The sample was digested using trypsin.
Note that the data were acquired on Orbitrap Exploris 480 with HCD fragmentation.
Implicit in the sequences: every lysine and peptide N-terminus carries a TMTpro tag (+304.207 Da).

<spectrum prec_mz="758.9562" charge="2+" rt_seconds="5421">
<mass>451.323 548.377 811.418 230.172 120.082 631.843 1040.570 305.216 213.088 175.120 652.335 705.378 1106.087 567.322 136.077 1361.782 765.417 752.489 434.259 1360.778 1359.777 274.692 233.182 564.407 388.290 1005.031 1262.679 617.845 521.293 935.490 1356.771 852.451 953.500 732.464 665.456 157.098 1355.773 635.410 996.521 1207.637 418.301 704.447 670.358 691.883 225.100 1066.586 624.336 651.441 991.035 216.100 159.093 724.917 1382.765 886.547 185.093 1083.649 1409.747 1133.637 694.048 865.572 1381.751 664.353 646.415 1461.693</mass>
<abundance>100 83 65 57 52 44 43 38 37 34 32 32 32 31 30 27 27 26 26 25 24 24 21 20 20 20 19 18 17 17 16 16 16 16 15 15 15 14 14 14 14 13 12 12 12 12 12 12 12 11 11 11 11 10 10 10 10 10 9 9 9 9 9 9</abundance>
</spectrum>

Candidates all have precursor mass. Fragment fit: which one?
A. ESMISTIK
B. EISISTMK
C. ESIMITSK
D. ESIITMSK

A

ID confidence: 99%
Interpreted peaks: 451.323 y1, 564.407 y2, 665.456 y3, 752.489 y4, 865.572 y5, 1083.649 y7, 434.259 b1, 521.293 b2, 652.335 b3, 765.417 b4, 852.451 b5, 953.500 b6, 1066.586 b7, 935.490 b6-H2O, 624.336 a3, 305.216 cleaved tag